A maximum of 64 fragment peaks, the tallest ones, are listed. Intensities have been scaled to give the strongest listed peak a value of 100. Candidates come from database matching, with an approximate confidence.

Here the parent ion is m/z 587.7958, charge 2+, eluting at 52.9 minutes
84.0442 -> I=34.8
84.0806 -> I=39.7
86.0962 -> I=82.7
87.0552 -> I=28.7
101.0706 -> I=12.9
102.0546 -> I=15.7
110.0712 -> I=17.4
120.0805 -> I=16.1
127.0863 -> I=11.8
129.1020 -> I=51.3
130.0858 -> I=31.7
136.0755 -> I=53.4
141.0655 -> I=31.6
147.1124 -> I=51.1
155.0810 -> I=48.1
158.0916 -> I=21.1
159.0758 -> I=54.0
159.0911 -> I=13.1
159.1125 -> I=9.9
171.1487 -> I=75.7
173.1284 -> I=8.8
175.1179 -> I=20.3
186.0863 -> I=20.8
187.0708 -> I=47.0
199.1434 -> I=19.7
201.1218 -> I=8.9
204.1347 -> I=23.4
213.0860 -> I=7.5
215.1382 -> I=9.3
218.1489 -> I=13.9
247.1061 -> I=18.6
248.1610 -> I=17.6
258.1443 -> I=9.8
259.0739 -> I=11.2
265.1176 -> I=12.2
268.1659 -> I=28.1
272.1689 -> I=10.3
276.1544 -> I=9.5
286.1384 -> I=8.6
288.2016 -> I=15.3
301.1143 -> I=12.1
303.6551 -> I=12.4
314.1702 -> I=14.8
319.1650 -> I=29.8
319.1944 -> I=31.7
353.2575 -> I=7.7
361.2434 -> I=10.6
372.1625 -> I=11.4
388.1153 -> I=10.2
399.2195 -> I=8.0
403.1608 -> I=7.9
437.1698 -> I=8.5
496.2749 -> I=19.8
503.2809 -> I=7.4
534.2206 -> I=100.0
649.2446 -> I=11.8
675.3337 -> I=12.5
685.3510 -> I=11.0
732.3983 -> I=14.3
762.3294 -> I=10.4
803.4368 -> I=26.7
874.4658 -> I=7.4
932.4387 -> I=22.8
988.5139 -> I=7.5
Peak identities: 147.11 y1 +K, 218.15 y2 +A, 319.19 y3 +T, 732.40 y6 +NWL, 803.44 y7 +A, 874.47 y8 +A, 988.51 y9 +N, 187.07 b2 +GE, 301.11 b3 +N, 129.10 y1-H2O, 130.09 y1-NH3, 201.12 y2-NH3, 159.08 a2, 372.16 internal-ANW, 84.04 Imm-E-H2O, 84.08 Imm-K-NH3, 86.10 Imm-L/I, 87.06 Imm-N, 102.05 Imm-E, 159.09 Imm-W
What it could be: {"GENAANWLTAK": 0.99}
Chemical formula: C51H79N15O17; Calculated monoisotopic mass: 1173.5778 Da; Error: -0.7 ppm; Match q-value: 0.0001; From protein: Homeobox protein Hox-A10 (HOXA10, P31260); Position in protein: 324-334; Precursor neutral mass: 1173.577 Da; Residues whose order the peaks leave open: G1-E2, N6-L8

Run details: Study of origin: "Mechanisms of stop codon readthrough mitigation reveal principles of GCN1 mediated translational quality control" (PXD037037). Species listed for the study: Caenorhabditis elegans and Homo sapiens. Worm lysates were used for GFP-Trap or UV-crosslinked biotinylated-probe mRNA pull-down. Bound proteins were digested on-bead with the iST kit (trypsin) and measured label-free on a Q Exactive HF. The protease used was trypsin. Instrument used: Q Exactive HF. Fragmentation used: HCD.